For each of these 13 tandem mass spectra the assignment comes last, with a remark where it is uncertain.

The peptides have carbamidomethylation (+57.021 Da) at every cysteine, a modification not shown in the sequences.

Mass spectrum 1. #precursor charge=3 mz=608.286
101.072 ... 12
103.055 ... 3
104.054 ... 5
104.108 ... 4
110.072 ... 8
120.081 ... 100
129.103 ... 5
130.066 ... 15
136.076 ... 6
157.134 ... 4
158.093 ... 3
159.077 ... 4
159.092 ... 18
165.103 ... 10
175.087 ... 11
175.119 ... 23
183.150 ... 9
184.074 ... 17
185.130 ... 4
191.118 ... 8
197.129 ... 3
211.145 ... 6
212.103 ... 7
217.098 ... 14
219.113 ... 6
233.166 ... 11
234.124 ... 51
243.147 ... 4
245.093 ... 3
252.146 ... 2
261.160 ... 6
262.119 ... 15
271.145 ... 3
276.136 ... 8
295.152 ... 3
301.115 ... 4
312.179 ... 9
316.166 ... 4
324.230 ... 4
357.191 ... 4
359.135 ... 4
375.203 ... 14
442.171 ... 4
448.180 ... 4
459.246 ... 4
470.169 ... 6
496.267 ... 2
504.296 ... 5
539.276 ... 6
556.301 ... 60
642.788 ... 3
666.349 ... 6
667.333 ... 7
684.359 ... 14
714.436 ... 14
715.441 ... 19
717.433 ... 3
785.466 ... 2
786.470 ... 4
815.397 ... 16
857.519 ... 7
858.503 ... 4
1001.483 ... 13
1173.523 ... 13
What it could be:
1) NFLFQGDWMQPFHR 99%
Calculated mass: 1821.8409 Da
Intensity explained: 66%
Taxon: Neurospora crassa
Marked peaks:
y1	175.119
y2	312.179
y3	459.246
y4	556.301
y5	684.359
y6	815.397
y7	1001.483
y9	1173.523
b2	262.119
b3	375.203
y1-NH3	158.093
y2-NH3	295.152
y4-NH3	539.276
y5-NH3	667.333
y10-NH3^2	642.788
b2-NH3	245.093
b3-H2O	357.191
a2	234.124
internal FL-CO	233.166
internal FL	261.160
internal FQ	276.136
internal QGD	301.115
internal GDW	359.135
internal FQGD	448.180
immonium Q	101.072
immonium M	104.054
immonium H	110.072
immonium F	120.081
immonium W	159.092

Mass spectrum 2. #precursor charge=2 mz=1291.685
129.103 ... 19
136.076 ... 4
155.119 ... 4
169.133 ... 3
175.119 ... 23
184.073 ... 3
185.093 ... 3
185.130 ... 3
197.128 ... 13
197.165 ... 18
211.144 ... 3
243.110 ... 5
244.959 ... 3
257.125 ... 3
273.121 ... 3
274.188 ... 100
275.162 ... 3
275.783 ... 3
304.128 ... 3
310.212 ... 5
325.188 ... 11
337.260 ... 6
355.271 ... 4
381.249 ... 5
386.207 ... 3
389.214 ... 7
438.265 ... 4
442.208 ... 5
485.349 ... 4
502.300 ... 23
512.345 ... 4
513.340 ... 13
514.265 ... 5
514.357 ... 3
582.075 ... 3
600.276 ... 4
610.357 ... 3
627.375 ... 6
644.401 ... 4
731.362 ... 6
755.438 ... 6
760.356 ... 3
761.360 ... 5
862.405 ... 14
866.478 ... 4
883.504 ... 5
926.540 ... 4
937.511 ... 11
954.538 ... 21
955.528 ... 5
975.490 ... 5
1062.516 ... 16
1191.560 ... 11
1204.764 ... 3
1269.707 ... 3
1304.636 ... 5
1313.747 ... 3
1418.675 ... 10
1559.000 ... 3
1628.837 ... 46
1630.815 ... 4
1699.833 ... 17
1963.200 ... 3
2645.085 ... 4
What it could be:
1) KILSANQQAPLNIESLMNDIDVR 99%
Calculated mass: 2581.3534 Da
Intensity explained: 67%
Taxon: Neurospora crassa
Marked peaks:
y1	175.119
y2	274.188
y3	389.214
y4	502.300
y6	731.362
y7	862.405
y8	975.490
y9	1062.516
y10	1191.560
y11	1304.636
y12	1418.675
y14	1628.837
b3	355.271
b5	513.340
b6	627.375
b7	755.438
b8	883.504
b9	954.538
b3-H2O	337.260
b6-NH3	610.357
b8-NH3	866.478
b9-NH3	937.511
a9	926.540
internal PL	211.144
internal NQ	243.110
internal QQ	257.125
internal SAN	273.121
internal PLN	325.188

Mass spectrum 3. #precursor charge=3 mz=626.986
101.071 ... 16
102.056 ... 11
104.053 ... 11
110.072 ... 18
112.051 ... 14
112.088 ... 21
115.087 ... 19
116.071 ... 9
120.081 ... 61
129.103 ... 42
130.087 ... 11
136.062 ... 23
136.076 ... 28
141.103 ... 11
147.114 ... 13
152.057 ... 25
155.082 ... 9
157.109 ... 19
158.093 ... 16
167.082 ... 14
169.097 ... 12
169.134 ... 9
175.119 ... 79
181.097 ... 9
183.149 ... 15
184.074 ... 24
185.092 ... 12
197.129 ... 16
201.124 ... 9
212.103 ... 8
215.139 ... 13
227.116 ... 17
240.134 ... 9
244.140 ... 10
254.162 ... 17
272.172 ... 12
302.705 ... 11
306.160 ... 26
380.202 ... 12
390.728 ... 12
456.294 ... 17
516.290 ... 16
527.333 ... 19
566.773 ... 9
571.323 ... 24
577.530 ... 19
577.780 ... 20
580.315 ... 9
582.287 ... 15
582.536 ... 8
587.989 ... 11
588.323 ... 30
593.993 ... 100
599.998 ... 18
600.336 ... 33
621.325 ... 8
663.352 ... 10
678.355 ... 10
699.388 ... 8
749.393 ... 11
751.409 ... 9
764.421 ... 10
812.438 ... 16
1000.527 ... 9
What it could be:
1) TTTASTLLPNDTFPFPR 90%
Calculated mass: 1877.9523 Da
Intensity explained: 25%
Taxon: Neurospora crassa
Marked peaks:
y1	175.119
y2	272.172
y4	516.290
y5	663.352
y6	764.421
b10	1000.527
y1-H2O	157.109
y1-NH3	158.093
y2-H2O	254.162
b2-H2O	185.092
p-NH3^3	621.325
immonium R-NH3	112.088
immonium F	120.081

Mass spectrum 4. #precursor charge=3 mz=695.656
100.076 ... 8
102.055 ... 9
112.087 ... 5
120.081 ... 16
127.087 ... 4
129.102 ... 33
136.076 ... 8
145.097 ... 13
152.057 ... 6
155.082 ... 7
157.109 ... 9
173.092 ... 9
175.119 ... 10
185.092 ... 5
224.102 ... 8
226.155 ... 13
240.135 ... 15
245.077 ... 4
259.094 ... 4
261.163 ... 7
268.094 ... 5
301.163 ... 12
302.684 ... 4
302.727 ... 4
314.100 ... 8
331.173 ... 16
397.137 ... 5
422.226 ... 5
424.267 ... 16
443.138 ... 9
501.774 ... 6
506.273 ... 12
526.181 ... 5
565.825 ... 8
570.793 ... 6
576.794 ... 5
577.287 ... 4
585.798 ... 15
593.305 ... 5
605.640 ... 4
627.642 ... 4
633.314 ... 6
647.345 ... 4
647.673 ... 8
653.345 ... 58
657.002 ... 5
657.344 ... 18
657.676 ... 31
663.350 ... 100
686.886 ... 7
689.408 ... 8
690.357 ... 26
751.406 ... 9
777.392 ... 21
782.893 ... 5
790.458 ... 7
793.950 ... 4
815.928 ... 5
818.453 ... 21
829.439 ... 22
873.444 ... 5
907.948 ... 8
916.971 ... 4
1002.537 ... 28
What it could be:
1) ATS[Phospho]DEEIEKPKSPSPFSR 90%
2) AT[Phospho]SDEEIEKPKSPSPFSR 5%
The site of the modification is ambiguous.
Calculated mass: 2083.9463 Da
Intensity explained: 28%
Taxon: Neurospora crassa
Marked peaks, taking the likeliest candidate:
y1	175.119
y4	506.273
y5	593.305
y6	690.357
y7	777.392
y9	1002.537
y9^2	501.774
y10^2	565.825
y12^2	686.886
y13^2	751.406
y14^2	815.928
y15^2	873.444
b2	173.092
y1-H2O	157.109
y16-H3PO4^2	907.948
b2-H2O	155.082
a2	145.097
immonium E	102.055
immonium R-NH3	112.087
immonium F	120.081

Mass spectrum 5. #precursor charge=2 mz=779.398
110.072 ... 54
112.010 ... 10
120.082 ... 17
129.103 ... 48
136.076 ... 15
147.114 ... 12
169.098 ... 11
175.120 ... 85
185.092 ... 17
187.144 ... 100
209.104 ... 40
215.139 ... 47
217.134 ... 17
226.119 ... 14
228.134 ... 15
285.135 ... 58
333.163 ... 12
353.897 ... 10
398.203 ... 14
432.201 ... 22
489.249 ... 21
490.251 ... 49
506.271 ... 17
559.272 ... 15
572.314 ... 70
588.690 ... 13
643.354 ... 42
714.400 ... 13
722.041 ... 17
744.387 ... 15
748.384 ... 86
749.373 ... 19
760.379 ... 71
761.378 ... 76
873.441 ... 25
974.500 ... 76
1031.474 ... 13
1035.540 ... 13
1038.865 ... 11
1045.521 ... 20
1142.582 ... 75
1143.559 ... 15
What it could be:
1) TLSNPATETAPAAASR 99%
Calculated mass: 1556.7794 Da
Intensity explained: 42%
Taxon: Neurospora crassa
Marked peaks:
y1	175.120
y6	572.314
y7	643.354
y8	744.387
y9	873.441
y10	974.500
y11	1045.521
y12	1142.582
b2	215.139
b4-H2O	398.203
a2	187.144
internal PA	169.098

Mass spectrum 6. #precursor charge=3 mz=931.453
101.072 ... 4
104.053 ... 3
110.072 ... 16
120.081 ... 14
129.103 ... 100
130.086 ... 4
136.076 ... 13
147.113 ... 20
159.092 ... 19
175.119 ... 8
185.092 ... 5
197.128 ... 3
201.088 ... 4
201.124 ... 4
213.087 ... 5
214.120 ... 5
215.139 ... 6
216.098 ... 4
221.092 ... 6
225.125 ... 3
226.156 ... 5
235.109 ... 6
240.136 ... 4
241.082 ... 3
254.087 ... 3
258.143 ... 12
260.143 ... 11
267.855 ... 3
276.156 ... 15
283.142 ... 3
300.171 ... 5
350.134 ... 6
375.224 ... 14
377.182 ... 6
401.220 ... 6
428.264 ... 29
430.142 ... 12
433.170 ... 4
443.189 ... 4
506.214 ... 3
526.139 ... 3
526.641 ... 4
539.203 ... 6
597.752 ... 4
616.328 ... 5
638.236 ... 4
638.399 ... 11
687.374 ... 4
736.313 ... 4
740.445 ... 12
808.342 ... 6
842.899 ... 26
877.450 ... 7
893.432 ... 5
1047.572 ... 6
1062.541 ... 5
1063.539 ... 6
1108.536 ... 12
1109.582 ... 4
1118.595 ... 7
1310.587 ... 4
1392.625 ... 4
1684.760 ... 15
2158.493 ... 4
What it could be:
1) MKGYETLWVPGCDHAGISTQSVVEK 90%
Calculated mass: 2791.3309 Da
Intensity explained: 56%
Taxon: Neurospora crassa
Marked peaks:
y1	147.113
y2	276.156
y3	375.224
y8	877.450
y10	1047.572
y11	1118.595
y16^2	842.899
b2	260.143
b9	1108.536
y1-H2O	129.103
y1-NH3	130.086
y2-H2O	258.143
internal GYE	350.134
internal TLW	401.220
internal PGCD	430.142
internal PGCDHA	638.236
immonium Q	101.072
immonium M	104.053
immonium H	110.072
immonium Y	136.076
immonium W	159.092

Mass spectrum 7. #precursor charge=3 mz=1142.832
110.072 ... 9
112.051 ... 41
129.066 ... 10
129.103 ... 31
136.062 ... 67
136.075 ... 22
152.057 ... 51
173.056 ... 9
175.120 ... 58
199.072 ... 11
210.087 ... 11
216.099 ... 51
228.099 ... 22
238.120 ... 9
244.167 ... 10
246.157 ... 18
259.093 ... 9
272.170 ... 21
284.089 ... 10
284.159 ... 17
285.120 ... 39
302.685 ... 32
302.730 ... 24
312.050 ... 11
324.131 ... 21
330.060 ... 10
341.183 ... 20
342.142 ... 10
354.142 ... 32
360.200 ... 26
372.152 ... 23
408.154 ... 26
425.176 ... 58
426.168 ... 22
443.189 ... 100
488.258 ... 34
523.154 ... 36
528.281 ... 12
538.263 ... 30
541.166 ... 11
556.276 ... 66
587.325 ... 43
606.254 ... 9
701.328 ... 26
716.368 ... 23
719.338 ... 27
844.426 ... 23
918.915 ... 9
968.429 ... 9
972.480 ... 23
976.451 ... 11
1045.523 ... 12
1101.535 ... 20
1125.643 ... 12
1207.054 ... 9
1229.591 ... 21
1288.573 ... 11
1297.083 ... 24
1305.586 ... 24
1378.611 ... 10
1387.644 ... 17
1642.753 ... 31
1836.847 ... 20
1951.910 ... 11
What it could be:
1) TNS[Phospho]SAIYPTGSSMVNGHGNNQQEQQEVQNAR 85%
2) TNSS[Phospho]AIYPTGSSMVNGHGNNQQEQQEVQNAR 10%
The site of the modification is ambiguous.
Calculated mass: 3425.4692 Da
Intensity explained: 52%
Taxon: Neurospora crassa
Marked peaks, taking the likeliest candidate:
y1	175.120
y2	246.157
y3	360.200
y4	488.258
y5	587.325
y6	716.368
y7	844.426
y8	972.480
y9	1101.535
y10	1229.591
y14	1642.753
y16	1836.847
y16^2	918.915
y24^2	1305.586
b2	216.099
b5	541.166
y24-NH3^2	1297.083
b2-NH3	199.072
b3-H3PO4	285.120
b4-H3PO4	372.152
b5-H3PO4	443.189
b5-H2O	523.154
b6-H3PO4	556.276
b7-H3PO4	719.338
b14-H3PO4	1378.611
immonium H	110.072
immonium Y	136.075

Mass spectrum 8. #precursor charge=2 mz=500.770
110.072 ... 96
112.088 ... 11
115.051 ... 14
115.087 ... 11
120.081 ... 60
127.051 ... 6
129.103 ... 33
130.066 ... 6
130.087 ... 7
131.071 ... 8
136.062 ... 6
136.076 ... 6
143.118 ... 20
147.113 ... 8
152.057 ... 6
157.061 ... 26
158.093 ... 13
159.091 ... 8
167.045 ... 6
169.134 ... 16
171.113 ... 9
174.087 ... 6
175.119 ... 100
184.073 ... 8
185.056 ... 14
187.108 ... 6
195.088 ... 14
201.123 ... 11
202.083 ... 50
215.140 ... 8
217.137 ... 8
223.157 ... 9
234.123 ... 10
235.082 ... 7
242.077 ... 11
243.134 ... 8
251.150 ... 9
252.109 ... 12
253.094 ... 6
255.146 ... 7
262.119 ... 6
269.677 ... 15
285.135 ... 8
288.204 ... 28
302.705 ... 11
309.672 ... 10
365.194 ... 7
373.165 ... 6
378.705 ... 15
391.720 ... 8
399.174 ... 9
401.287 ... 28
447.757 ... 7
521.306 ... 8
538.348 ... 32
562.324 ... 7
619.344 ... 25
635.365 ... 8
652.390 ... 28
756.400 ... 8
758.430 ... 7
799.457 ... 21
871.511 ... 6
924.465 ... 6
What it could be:
1) SNFNHILR 99%
Calculated mass: 999.5250 Da
Intensity explained: 58%
Taxon: Neurospora crassa
Marked peaks:
y1	175.119
y2	288.204
y3	401.287
y4	538.348
y4^2	269.677
y5	652.390
y6	799.457
b2	202.083
y1-NH3	158.093
y5-NH3	635.365
y6-NH3^2	391.720
b2-H2O	184.073
b2-NH3	185.056
a2	174.087
internal HI-CO	223.157
internal NF-CO	234.123
internal HI	251.150
internal NH	252.109
internal NF	262.119
internal NHI	365.194
immonium H	110.072
immonium R-NH3	112.088
immonium F	120.081

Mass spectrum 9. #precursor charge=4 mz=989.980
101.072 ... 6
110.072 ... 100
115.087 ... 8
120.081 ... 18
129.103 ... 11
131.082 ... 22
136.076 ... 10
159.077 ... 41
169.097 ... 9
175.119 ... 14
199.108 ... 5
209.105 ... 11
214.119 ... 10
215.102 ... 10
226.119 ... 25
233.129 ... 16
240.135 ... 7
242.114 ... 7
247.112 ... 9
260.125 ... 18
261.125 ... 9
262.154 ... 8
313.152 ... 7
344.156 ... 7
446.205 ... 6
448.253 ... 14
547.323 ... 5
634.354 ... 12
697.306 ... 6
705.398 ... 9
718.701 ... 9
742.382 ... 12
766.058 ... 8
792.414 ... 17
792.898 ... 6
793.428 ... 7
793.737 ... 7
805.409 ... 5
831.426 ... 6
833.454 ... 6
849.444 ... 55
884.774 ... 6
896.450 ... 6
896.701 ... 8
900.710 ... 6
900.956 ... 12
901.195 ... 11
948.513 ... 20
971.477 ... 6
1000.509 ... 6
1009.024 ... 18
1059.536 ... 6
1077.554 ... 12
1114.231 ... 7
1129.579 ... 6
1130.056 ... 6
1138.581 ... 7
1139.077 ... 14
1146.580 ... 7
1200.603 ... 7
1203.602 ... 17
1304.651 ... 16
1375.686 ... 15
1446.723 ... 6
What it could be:
1) SATPYGQNHAGSAIPRPVLETQHAATGS[Phospho]EVGSASVSVSR 95%
Calculated mass: 3955.8814 Da
Intensity explained: 67%
Taxon: Neurospora crassa
Marked peaks:
y1	175.119
y2	262.154
y4	448.253
y5	547.323
y6	634.354
y7	705.398
y8	792.414
y9	849.444
y10	948.513
y11	1077.554
b2	159.077
b3	260.125
b22^2	1138.581
y9-H2O	831.426
y11-H2O	1059.536
y12-H3PO4	1146.580
y13-H3PO4	1203.602
y14-H3PO4	1304.651
y15-H3PO4	1375.686
y16-H3PO4	1446.723
y20-H3PO4^2	971.477
b3-H2O	242.114
b22-H2O^2	1129.579
b22-NH3^2	1130.056
a2	131.082
internal TP	199.108
internal HA	209.105
internal PY-CO	233.129
internal PY	261.125
internal PYGQ	446.205
internal PYGQNH	697.306
immonium Q	101.072
immonium H	110.072
immonium Y	136.076
b22^2 isotope	1139.077

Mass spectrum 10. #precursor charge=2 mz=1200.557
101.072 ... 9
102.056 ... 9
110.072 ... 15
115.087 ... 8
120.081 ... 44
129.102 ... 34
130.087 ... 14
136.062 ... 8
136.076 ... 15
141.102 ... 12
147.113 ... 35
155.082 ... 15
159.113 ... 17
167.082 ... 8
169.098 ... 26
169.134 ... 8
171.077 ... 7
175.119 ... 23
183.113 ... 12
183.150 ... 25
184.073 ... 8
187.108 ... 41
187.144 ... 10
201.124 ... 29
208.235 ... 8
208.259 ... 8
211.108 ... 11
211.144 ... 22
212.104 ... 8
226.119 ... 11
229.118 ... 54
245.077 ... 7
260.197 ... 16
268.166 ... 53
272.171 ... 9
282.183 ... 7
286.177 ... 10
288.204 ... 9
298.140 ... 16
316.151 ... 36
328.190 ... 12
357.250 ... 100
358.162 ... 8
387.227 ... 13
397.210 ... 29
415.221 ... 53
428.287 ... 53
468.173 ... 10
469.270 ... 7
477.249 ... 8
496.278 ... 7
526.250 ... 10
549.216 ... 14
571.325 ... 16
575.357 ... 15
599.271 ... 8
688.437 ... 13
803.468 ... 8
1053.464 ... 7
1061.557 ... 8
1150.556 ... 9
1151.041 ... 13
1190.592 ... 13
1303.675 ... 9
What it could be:
1) VSVEVES[Phospho]TGEIEEEDLFAPLK 65%
2) VSVEVEST[Phospho]GEIEEEDLFAPLK 35%
The site of the modification is ambiguous.
Taxon: Neurospora crassa
Marked peaks, taking the likeliest candidate:
y1	147.113
y2	260.197
y3	357.250
y4	428.287
y5	575.357
y6	688.437
y7	803.468
y9	1061.557
y10	1190.592
y11	1303.675
b2	187.108
b3	286.177
b4	415.221
y1-H2O	129.102
y1-NH3	130.087
b2-H2O	169.098
b3-H2O	268.166
b4-H2O	397.210
b5-H2O	496.278
a2	159.113
a4	387.227
internal PL-CO	183.150
internal VE-CO	201.124
internal VE-H2O	211.108
internal PL	211.144
internal VE	229.118
internal ED	245.077
internal APL	282.183
internal SVE-H2O	298.140
internal SVE	316.151
internal VEV	328.190
internal EVE	358.162
immonium E	102.056
immonium F	120.081

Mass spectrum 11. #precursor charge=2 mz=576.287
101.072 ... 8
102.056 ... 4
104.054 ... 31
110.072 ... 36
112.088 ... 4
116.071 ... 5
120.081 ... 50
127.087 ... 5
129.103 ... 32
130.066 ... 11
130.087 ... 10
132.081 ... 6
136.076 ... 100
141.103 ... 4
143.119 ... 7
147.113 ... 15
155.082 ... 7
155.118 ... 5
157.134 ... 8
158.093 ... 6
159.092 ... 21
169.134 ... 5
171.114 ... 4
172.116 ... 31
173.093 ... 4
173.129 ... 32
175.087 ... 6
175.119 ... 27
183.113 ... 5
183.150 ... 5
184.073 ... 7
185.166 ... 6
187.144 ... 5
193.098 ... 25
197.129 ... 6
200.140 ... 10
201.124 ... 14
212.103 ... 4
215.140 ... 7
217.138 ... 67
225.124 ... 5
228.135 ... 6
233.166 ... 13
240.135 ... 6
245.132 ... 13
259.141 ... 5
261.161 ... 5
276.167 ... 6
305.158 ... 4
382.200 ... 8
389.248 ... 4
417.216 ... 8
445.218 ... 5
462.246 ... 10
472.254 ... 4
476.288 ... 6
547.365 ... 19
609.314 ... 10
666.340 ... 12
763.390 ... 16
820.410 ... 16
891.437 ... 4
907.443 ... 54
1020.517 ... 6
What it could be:
1) MLSGPGFWTR 99%
Calculated mass: 1150.5593 Da
Intensity explained: 48%
Taxon: Neurospora crassa
Marked peaks:
y1	175.119
y2	276.167
y3	462.246
y4	609.314
y5	666.340
y6	763.390
y6^2	382.200
y7	820.410
y8	907.443
b2	245.132
y1-NH3	158.093
y2-NH3	259.141
y3-NH3	445.218
a2	217.138
internal GP-CO	127.087
internal GP	155.082
internal LS-CO	173.129
internal LS-H2O	183.113
internal LS	201.124
internal GPG	212.103
immonium M	104.054
immonium R-NH3	112.088
immonium F	120.081
immonium W	159.092

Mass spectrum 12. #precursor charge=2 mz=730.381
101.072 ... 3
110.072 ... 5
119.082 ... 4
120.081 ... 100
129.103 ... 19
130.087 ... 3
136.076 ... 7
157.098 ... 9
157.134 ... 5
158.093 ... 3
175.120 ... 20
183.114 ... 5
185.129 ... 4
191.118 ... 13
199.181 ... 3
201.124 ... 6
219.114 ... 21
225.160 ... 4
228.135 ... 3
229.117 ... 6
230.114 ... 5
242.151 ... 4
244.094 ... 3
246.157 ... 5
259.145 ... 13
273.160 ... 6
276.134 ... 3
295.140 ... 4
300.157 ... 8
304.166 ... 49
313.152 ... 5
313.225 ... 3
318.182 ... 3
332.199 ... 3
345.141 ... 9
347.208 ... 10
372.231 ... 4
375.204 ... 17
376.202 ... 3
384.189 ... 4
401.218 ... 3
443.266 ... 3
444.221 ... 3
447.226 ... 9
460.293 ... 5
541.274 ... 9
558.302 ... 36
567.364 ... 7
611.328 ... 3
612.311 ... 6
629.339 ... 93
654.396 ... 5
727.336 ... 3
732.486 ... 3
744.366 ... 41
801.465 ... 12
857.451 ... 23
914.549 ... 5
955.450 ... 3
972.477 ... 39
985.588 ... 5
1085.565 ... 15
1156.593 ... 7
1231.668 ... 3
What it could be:
1) GVFALDIDAPSQAR 99%
Calculated mass: 1458.7467 Da
Intensity explained: 81%
Taxon: Neurospora crassa
Marked peaks:
y1	175.120
y2	246.157
y5	558.302
y6	629.339
y7	744.366
y8	857.451
y9	972.477
y10	1085.565
y11	1156.593
b2	157.098
b3	304.166
b4	375.204
y1-NH3	158.093
y4-NH3	444.221
y5-NH3	541.274
y6-H2O	611.328
y6-NH3	612.311
y7-NH3	727.336
y9-NH3	955.450
a2	129.103
a4	347.208
internal AL-CO	157.134
internal AL	185.129
internal FA-CO	191.118
internal LD-CO	201.124
internal FA	219.114
internal LD	229.117
internal PSQ-H2O	295.140
internal ALD	300.157
internal PSQ	313.152
internal VFA	318.182
internal FAL	332.199
internal APSQ	384.189
internal FALD	447.226
immonium Q	101.072
immonium F	120.081

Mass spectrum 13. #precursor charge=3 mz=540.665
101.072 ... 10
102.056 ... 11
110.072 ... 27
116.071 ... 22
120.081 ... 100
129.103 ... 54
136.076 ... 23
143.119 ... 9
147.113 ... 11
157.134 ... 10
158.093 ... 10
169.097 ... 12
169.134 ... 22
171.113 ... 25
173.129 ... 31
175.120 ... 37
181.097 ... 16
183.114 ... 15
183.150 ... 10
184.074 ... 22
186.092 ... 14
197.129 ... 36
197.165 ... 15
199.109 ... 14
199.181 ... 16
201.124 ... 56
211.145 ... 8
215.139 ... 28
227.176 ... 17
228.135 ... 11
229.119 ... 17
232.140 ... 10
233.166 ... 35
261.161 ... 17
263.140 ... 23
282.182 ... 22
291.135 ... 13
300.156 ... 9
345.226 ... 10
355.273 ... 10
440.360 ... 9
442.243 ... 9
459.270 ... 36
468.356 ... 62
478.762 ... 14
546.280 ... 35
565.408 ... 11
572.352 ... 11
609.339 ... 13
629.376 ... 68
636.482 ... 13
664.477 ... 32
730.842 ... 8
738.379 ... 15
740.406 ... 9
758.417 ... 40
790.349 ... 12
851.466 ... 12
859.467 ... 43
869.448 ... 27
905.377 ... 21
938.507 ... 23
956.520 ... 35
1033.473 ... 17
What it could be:
1) KLLLPVPTEGINLGR 99%
Calculated mass: 1618.9770 Da
Intensity explained: 37%
Taxon: Neurospora crassa
Marked peaks:
y1	175.120
y2	232.140
y3	345.226
y4	459.270
y5	572.352
y6	629.376
y7	758.417
y8	859.467
y9	956.520
y9^2	478.762
b3	355.273
b4	468.356
b5	565.408
b6	664.477
y1-NH3	158.093
y4-NH3	442.243
y7-H2O	740.406
y9-H2O	938.507
b3-H2O^2	169.134
a4	440.360
a6	636.482
internal EGI	300.156
immonium E	102.056

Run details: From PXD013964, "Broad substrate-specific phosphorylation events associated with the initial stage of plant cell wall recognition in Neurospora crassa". The sample comes from Neurospora crassa. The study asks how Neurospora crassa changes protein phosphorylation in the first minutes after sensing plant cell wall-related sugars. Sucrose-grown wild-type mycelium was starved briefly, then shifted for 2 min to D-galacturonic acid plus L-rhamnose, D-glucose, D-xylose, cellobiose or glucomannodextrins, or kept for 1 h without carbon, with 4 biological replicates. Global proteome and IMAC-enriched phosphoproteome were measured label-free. The protease used was trypsin. Mass spectrometer used: Q Exactive.